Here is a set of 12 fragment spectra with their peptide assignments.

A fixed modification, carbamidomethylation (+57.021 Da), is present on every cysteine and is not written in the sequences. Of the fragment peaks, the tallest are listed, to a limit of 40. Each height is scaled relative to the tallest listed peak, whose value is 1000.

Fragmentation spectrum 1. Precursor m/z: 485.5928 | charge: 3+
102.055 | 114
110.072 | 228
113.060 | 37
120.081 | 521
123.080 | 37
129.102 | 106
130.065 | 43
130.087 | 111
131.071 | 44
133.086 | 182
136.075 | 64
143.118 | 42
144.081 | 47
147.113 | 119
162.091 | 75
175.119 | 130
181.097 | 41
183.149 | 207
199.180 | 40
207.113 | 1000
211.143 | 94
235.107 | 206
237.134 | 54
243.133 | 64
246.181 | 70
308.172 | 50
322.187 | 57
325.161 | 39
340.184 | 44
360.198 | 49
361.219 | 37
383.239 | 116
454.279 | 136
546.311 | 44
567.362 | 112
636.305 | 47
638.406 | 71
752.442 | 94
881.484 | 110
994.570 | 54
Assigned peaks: y1 +K 147.113, y2 +V 246.181, y3 +H 383.239, y4 +A 454.279, y5 +L 567.362, y6 +A 638.406, y7 +N 752.442, y8 +E 881.484, y9 +L 994.570, y10^2 +P 546.311, b2 +SF 235.107, y1-18 129.102, y1-17 130.087, a2 207.113, internal PL-28 183.149, internal PL 211.143, internal HV 237.134, internal LE 243.133, internal AHV 308.172, internal LAH 322.187, internal EPL 340.184, immonium E 102.055, immonium H 110.072, immonium F 120.081
Peptide: SFEPLENALAHVK
Confidence: 99%

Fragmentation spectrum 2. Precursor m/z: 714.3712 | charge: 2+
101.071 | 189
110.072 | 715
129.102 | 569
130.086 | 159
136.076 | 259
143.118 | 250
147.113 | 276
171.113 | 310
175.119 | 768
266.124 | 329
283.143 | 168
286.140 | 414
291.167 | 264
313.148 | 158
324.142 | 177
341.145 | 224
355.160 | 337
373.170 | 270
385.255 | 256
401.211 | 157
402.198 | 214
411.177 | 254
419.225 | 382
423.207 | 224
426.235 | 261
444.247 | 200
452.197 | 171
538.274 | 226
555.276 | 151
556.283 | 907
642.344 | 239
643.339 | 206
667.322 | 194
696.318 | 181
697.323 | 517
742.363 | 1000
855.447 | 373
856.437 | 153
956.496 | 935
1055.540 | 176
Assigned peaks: y1 +K 147.113, y3 +SG 291.167, y4 +Q 419.225, y5 +H 556.283, y6 +W 742.363, y7 +I 855.447, y8 +T 956.496, b2 +LG 171.113, b3 +D 286.140, b4 +S 373.170, y1-18 129.102, y1-17 130.086, y4-18 401.211, y4-17 402.198, y5-18 538.274, b4-18 355.160, b6-18 555.276, a2 143.118, internal HQ 266.124, immonium Q 101.071, immonium H 110.072
Peptide: LGDSVTIWHQSGK
Confidence: 99%

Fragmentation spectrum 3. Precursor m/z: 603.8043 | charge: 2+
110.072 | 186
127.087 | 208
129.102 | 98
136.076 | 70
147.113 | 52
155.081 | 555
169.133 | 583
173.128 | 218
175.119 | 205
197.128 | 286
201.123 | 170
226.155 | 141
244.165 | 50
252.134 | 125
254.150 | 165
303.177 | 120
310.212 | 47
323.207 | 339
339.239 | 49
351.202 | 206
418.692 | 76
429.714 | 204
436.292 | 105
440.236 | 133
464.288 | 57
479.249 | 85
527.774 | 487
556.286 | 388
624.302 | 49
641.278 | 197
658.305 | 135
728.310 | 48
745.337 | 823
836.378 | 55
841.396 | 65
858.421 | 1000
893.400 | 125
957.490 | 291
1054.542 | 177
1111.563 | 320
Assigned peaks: y1 +K 147.113, y5 624.302, y7 +PD 836.378, y7^2 418.692, y8 +G 893.400, b2 +SL 201.123, y1-18 129.102, a2 173.128, immonium Y 136.076
Peptide: SLIGPDGEQYK
Confidence: 90%

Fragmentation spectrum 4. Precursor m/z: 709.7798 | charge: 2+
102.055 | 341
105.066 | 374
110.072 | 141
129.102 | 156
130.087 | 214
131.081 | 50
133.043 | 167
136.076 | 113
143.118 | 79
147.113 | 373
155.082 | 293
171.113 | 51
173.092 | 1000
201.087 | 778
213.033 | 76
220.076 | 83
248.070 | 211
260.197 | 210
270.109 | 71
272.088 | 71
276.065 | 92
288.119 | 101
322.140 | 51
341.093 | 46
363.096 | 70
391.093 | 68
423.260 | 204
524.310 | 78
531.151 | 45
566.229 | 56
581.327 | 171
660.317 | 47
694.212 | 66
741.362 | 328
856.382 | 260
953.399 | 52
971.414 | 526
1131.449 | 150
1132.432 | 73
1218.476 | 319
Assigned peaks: y1 +K 147.113, y2 +L 260.197, y3 +Y 423.260, y4 +T 524.310, y5 +G 581.327, y6 +C 741.362, y7 +D 856.382, y8 +D 971.414, y9 +C 1131.449, y9^2 566.229, y10 +S 1218.476, b2 +AE 201.087, b3 +S 288.119, y1-18 129.102, y1-17 130.087, y8-18 953.399, b3-18 270.109, a2 173.092, internal SC-28 220.076, internal SC 248.070, internal CD 276.065, internal GTY 322.140, internal SCD 363.096, internal CDD 391.093, immonium E 102.055, immonium C(cam) 133.043, immonium Y 136.076
Peptide: AESCDDCGTYLK
Confidence: 99%

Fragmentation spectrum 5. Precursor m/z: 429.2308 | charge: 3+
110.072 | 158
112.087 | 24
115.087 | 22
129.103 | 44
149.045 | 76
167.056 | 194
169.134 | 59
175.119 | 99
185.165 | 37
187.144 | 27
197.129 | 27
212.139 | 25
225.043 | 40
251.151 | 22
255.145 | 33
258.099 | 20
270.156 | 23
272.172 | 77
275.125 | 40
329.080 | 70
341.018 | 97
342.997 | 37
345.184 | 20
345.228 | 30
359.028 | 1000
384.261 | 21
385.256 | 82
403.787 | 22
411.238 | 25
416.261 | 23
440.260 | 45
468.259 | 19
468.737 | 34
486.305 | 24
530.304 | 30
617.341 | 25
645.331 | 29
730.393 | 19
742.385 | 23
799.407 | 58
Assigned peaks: y1 +R 175.119, y3 +AV 345.228, y4 +A 416.261, y5 +N 530.304, y6 +D 645.331, y7 +P 742.385, y8 +G 799.407, y9^2 +H 468.737, a2 185.165, immonium H 110.072, immonium R-17 112.087
Peptide: VLHHGPDNAAVR
Confidence: 99%

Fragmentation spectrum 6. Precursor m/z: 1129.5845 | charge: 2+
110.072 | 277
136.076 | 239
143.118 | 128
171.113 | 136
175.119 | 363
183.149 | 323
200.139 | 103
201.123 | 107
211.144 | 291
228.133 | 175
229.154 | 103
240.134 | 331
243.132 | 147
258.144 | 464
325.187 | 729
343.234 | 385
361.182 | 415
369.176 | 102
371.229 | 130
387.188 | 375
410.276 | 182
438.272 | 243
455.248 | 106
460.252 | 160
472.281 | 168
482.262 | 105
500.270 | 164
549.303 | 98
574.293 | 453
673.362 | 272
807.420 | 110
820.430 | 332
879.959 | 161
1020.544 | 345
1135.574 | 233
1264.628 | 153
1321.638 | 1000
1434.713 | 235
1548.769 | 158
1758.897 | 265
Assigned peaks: y1 +R 175.119, y3 +GE 361.182, y4 +V 460.252, y5 +N 574.293, y6 +V 673.362, y7 +F 820.430, y9 +SL 1020.544, y10 +D 1135.574, y12 +GE 1321.638, y13 +I 1434.713, y14 +N 1548.769, y16 +PL 1758.897, y16^2 879.959, b2 +LS 201.123, b3 +G 258.144, b4 +L 371.229, b5 +E 500.270, b3-18 240.134, b5-18 482.262, b8-17 807.420, a4 343.234, internal GL-28 143.118, internal GL 171.113, internal PL-28 183.149, internal LN-28 200.139, internal PL 211.144, internal LN 228.133, internal LE 243.132, internal PLN 325.187, internal SGLE 387.188, internal PLNI 438.272
Peptide: LSGLEPLNIGEDSLFVNVGER
Confidence: 99%

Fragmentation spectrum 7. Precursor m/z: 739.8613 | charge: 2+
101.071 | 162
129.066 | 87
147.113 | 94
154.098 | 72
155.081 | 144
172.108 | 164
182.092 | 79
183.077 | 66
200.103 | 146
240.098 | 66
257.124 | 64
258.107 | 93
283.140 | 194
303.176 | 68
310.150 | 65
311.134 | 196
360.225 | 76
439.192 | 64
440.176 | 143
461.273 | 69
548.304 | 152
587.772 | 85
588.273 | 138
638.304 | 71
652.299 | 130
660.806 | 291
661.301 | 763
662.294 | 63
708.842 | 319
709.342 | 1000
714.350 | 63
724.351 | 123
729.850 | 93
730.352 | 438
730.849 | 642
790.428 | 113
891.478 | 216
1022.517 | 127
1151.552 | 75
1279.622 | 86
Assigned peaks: y1 +K 147.113, y3 +NV 360.225, y4 +T 461.273, y5 +S 548.304, y7 +EL 790.428, y8 +T 891.478, y9 +M 1022.517, y10 +E 1151.552, y12 +GA 1279.622, b2 +QA 200.103, b3 +G 257.124, b2-18 182.092, b2-17 183.077, b3-17 240.098, b4-18 310.150, b4-17 311.134, b5-18 439.192, b5-17 440.176, a1 101.071, a2 172.108, p-18^2 730.849, internal AG 129.066, internal GAE 258.107
Peptide: QAGAEMTELSTNVK
Confidence: 99%

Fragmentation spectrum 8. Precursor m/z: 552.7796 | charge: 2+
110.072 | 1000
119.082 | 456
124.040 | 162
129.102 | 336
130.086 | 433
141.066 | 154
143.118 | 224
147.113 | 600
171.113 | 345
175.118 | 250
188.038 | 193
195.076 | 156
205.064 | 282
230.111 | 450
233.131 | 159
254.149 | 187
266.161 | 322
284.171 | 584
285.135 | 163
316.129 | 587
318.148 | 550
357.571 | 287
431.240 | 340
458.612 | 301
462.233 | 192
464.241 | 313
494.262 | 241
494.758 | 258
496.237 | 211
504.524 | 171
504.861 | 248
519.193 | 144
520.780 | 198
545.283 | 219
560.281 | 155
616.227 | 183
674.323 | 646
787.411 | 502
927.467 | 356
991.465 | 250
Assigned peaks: y1 +K 147.113, y2 +H 284.171, y4 +EF 560.281, y6 +IN 787.411, y8 +GM[Oxidation] 991.465, y8^2 496.237, b2 +LG 171.113, b3 +M[Oxidation] 318.148, b4 +I 431.240, b5 +N 545.283, b6 +E 674.323, y1-18 129.102, y1-17 130.086, y2-18 266.161, y8-64 927.467, y8-64^2 464.241, b3-64 254.149, a2 143.118, p-64^2 520.780, internal GM[Oxidation] 205.064, internal FH 285.135, immonium H 110.072
Peptide: LGM[Oxidation]INEFHK
Confidence: 99%

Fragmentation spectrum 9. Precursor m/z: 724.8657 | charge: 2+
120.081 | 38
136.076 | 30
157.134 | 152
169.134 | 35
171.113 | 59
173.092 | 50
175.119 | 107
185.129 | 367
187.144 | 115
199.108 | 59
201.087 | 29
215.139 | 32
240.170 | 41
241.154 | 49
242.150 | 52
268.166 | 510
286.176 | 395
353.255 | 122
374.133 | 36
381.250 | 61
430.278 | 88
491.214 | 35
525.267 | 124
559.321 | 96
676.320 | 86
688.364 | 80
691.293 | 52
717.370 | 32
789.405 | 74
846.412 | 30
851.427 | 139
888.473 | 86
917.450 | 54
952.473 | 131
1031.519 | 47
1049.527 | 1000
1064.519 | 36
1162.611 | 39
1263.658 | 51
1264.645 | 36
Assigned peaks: y1 +R 175.119, y5 717.370, y6 +E 846.412, y7 +A 917.450, y8 +F 1064.519, b2 +LA 185.129, a2 157.134, a3 286.176, immonium F 120.081, immonium Y 136.076
Peptide: LAEAFAEYLHER
Confidence: 99%

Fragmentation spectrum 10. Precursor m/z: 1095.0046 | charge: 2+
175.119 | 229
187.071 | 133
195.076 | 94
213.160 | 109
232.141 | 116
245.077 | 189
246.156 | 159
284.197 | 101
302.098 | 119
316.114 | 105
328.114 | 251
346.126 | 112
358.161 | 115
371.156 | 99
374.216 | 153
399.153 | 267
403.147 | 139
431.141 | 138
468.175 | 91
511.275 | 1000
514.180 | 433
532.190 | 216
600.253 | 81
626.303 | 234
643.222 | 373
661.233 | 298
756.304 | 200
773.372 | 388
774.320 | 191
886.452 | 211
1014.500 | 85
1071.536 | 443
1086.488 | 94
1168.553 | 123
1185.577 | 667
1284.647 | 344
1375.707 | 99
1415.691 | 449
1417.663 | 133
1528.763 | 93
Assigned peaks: y1 +R 175.119, y2 +A 246.156, y3 +Q 374.216, y4 +H 511.275, y5 +D 626.303, y6 +F 773.372, y7 +I 886.452, y9 +GQ 1071.536, y10 +N 1185.577, y11 +V 1284.647, y12 +M 1415.691, y13 +I 1528.763, b3 +ETD 346.126, b5 +AD 532.190, b6 +E 661.233, b7 +I 774.320, y10-17 1168.553, b3-18 328.114, b4-18 399.153, b5-18 514.180, b6-18 643.222, b7-18 756.304, p-17^2 1086.488, internal DA 187.071, internal DE 245.077, internal DAD 302.098, internal ADE 316.114, internal DEI 358.161, internal TDAD 403.147, internal DADE 431.141
Peptide: ETDADEIMVNGQIFDHQAR
Confidence: 99%

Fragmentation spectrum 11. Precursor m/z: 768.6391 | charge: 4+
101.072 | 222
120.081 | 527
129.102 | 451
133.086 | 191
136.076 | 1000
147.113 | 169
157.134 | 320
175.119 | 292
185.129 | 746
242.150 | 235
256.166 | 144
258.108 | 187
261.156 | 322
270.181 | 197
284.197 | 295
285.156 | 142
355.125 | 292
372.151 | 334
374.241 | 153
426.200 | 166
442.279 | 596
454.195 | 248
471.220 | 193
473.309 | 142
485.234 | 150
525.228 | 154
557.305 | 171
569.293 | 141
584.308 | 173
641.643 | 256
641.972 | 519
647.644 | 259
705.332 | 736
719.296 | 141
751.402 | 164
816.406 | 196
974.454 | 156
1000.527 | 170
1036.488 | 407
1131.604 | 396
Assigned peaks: y1 +K 147.113, y2 +N 261.156, y3 +I 374.241, y4 +V 473.309, y10 1131.604, b2 +LA 185.129, b3 +A 256.166, b6 +PSE 569.293, b9 +YNQ 974.454, y1-18 129.102, y10-18^2 557.305, a2 157.134, internal NQVE 471.220, internal PSEYNQ 719.296, immonium Q 101.072, immonium F 120.081, immonium Y 136.076
Peptide: LAAPSEYNQVEYFSNVKPDLFADVINK
Confidence: 90%

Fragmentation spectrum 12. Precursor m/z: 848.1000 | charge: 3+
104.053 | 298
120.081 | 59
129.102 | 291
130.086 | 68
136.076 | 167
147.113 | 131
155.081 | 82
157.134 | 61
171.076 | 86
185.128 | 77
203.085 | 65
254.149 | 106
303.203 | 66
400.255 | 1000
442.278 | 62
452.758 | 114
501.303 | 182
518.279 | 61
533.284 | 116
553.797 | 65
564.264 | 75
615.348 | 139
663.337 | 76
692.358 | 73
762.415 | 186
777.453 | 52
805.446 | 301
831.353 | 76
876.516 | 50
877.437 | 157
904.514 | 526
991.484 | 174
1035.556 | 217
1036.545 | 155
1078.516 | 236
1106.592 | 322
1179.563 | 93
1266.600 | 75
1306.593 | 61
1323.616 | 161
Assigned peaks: y1 +K 147.113, y3 +GV 303.203, y4 +P 400.255, y5 +T 501.303, y6 +N 615.348, y7 +F 762.415, y8 +D 877.437, y9 +N 991.484, y10 +S 1078.516, y11 +T 1179.563, y12 +S 1266.600, y13 +G 1323.616, b6 692.358, b7 +L 805.446, b8 +V 904.514, b8^2 452.758, b9 +M 1035.556, b9^2 518.279, b10 +A 1106.592, b10^2 553.797, y1-18 129.102, y1-17 130.086, y13-17 1306.593, a7 777.453, a8 876.516, internal PG 155.081, internal IA-28 157.134, internal IA 185.128, internal MA 203.085, internal PGV 254.149, immonium M 104.053, immonium F 120.081, immonium Y 136.076
Peptide: KIAYDTLVMALGSTSNDFNTPGVK
Confidence: 99%

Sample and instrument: Cleavage enzyme: trypsin. Note that the data were acquired on Q Exactive HF with HCD fragmentation.